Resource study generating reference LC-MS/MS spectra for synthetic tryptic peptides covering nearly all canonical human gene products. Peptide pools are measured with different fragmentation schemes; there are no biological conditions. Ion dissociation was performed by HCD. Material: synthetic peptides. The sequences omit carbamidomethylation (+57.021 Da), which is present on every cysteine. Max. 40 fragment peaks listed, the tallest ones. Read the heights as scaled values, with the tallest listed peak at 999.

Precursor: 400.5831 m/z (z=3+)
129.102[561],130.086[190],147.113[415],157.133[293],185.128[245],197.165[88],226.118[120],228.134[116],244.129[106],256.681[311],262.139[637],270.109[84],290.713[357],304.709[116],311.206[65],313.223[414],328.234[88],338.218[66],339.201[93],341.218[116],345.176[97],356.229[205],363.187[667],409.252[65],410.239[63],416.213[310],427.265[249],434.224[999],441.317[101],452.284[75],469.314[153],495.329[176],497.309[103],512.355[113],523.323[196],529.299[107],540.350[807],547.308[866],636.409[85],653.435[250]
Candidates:
* ALKNLLIATDK (0.99)
Elemental formula: C54H98N14O16; Error: -0.9 ppm; Backbone bonds with an ion: 9 of 10
Fragment assignments: y1-H2O (129.102) | y1-NH3 (130.086) | y1 (147.113) | a2 (157.133) | b2 (185.128) | int NL (228.134) | y2-H2O (244.129) | y2 (262.139) | b3 (313.223) | int NLL (341.218) | y3-H2O (345.176) | int LKN (356.229) | y3 (363.187) | b4-H2O (409.252) | b4-NH3 (410.239) | y4-H2O (416.213) | b4 (427.265) | y4 (434.224) | int LKNL (469.314) | a5 (512.355) | b5-NH3 (523.323) | y5-H2O (529.299) | b5 (540.350) | y5 (547.308) | b6-NH3 (636.409) | b6 (653.435)